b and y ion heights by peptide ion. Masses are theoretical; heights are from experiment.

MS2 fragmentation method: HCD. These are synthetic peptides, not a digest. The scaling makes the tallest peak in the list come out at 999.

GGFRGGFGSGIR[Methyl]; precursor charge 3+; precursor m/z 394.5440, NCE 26
880.406 | 10 [b10+]
764.405 | 10 [y8+]
736.353 | 300 [b8+]
679.331 | 360 [b7+]
650.362 | 50 [y6+]
562.802 | 110 [y11++]
534.291 | 559 [y10++]
532.263 | 430 [b6+]
503.294 | 999 [y5+]
475.241 | 100 [b5+]
460.757 | 120 [y9++]
446.272 | 629 [y4+]
418.220 | 110 [b4+]
359.240 | 999 [y3+]
340.169 | 30 [b7++]
325.685 | 10 [y6++]
302.219 | 190 [y2+]
266.635 | 10 [b6++]
252.150 | 30 [y5++]
238.124 | 10 [b5++]
223.640 | 210 [y4++]
189.135 | 220 [y1+]
180.124 | 30 [y3++]
115.050 | 110 [b2+]

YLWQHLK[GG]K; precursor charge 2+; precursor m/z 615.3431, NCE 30
1083.573 | 110 [b7+]
1066.616 | 80 [y7+]
953.532 | 999 [y6+]
841.436 | 110 [b6+]
767.452 | 310 [y5+]
728.352 | 80 [b5+]
639.394 | 729 [y4+]
591.293 | 50 [b4+]
542.290 | 30 [b7++]
533.811 | 410 [y7++]
502.335 | 280 [y3+]
477.269 | 789 [y6++]
463.234 | 80 [b3+]
389.251 | 320 [y2+]
384.230 | 30 [y5++]
320.200 | 30 [y4++]
277.155 | 340 [b2+]
147.113 | 190 [y1+]

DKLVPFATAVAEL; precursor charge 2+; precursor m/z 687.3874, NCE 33
1242.673 | 55 [b12+]
1113.630 | 133 [b11+]
1042.593 | 189 [b10+]
943.525 | 400 [b9+]
918.493 | 144 [y9+]
872.488 | 111 [b8+]
771.440 | 122 [b7+]
700.403 | 78 [b6+]
603.335 | 22 [y6+]
557.319 | 33 [b11++]
553.334 | 22 [b5+]
521.800 | 78 [b10++]
502.287 | 11 [y5+]
472.266 | 155 [b9++]
456.282 | 999 [b4+]
436.747 | 144 [b8++]
431.250 | 33 [y4+]
386.224 | 55 [b7++]
357.213 | 233 [b3+]
332.182 | 144 [y3+]
261.145 | 166 [y2+]
244.129 | 266 [b2+]
132.102 | 400 [y1+]

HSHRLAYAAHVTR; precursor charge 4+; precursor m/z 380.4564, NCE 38
1007.517 | 30 [b9+]
936.480 | 60 [b8+]
888.469 | 10 [y8+]
865.443 | 80 [b7+]
817.432 | 60 [y7+]
702.379 | 120 [b6+]
654.368 | 110 [y6+]
583.331 | 180 [y5+]
518.258 | 30 [b4+]
512.294 | 360 [y4+]
504.262 | 50 [b9++]
468.744 | 170 [b8++]
433.225 | 280 [b7++]
409.219 | 30 [y7++]
375.235 | 999 [y3+]
351.693 | 350 [b6++]
316.175 | 90 [b5++]
292.169 | 50 [y5++]
276.167 | 509 [y2+]
259.633 | 100 [b4++]
256.651 | 360 [y4++]
225.098 | 220 [b2+]
175.119 | 639 [y1+]

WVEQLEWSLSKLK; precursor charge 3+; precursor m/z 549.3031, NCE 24
1103.646 | 20 [y9+]
990.562 | 40 [y8+]
861.519 | 150 [y7+]
785.383 | 80 [b6+]
750.398 | 30 [b12++]
730.411 | 539 [y12++]
680.877 | 999 [y11++]
675.440 | 200 [y6+]
656.340 | 50 [b5+]
616.356 | 90 [y10++]
588.408 | 100 [y5+]
552.327 | 40 [y9++]
543.256 | 40 [b4+]
495.785 | 30 [y8++]
475.324 | 100 [y4+]
431.263 | 140 [y7++]
415.198 | 20 [b3+]
338.224 | 50 [y6++]
294.708 | 10 [y5++]
286.155 | 160 [b2+]
260.197 | 30 [y2+]
147.113 | 50 [y1+]

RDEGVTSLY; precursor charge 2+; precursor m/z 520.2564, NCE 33
858.432 | 559 [b8+]
745.348 | 999 [b7+]
658.315 | 200 [b6+]
557.268 | 390 [b5+]
458.199 | 370 [b4+]
401.178 | 60 [b3+]
329.661 | 30 [b6++]
295.165 | 160 [y2+]
279.138 | 30 [b5++]
272.135 | 20 [b2+]
182.081 | 799 [y1+]

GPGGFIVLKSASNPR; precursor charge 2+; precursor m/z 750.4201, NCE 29
1345.759 | 130 [y13+]
1288.737 | 30 [y12+]
1231.716 | 80 [y11+]
1228.668 | 40 [b13+]
1114.625 | 20 [b12+]
1084.647 | 400 [y10+]
1027.594 | 20 [b11+]
971.563 | 989 [y9+]
956.556 | 60 [b10+]
872.495 | 999 [y8+]
869.524 | 70 [b9+]
759.411 | 989 [y7+]
741.429 | 589 [b8+]
721.909 | 190 [y14++]
673.383 | 110 [y13++]
644.872 | 180 [y12++]
631.316 | 999 [y6+]
628.345 | 390 [b7+]
616.362 | 170 [y11++]
544.284 | 240 [y5+]
542.827 | 250 [y10++]
529.277 | 559 [b6+]
486.285 | 70 [y9++]
473.247 | 130 [y4+]
436.751 | 40 [y8++]
416.193 | 529 [b5+]
386.215 | 70 [y3+]
380.209 | 30 [y7++]
272.172 | 210 [y2+]
269.124 | 160 [b4+]
212.103 | 90 [b3+]
175.119 | 70 [y1+]
155.081 | 80 [b2+]

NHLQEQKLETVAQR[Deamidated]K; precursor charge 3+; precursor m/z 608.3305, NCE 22
945.536 | 200 [y8+]
878.448 | 150 [b7+]
838.939 | 90 [b14++]
832.452 | 410 [y7+]
786.441 | 999 [y13++]
760.397 | 200 [b13++]
750.353 | 270 [b6+]
729.899 | 400 [y12++]
703.410 | 490 [y6+]
696.367 | 170 [b12++]
665.870 | 140 [y11++]
660.849 | 370 [b11++]
622.294 | 280 [b5+]
611.315 | 230 [b10++]
601.349 | 240 [y10++]
560.791 | 589 [b9++]
537.319 | 110 [y9++]
503.294 | 390 [y4+]
496.270 | 460 [b8++]
493.252 | 130 [b4+]
473.272 | 130 [y8++]
439.728 | 120 [b7++]
432.257 | 110 [y3+]
365.193 | 270 [b3+]
304.198 | 80 [y2+]
252.109 | 789 [b2+]
147.113 | 270 [y1+]

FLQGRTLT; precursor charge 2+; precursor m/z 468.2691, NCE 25
816.473 | 50 [b7+]
788.462 | 160 [y7+]
703.389 | 80 [b6+]
675.378 | 999 [y6+]
547.320 | 370 [y5+]
408.740 | 70 [b7++]
394.735 | 230 [y7++]
389.218 | 50 [b3+]
338.193 | 110 [y6++]
261.160 | 240 [b2+]
120.066 | 40 [y1+]

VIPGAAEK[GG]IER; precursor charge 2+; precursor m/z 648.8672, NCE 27
1084.575 | 160 [y9+]
987.522 | 30 [y8+]
930.500 | 10 [y7+]
859.463 | 20 [y6+]
788.426 | 10 [y5+]
599.333 | 10 [y10++]
542.791 | 999 [y9++]
213.160 | 70 [b2+]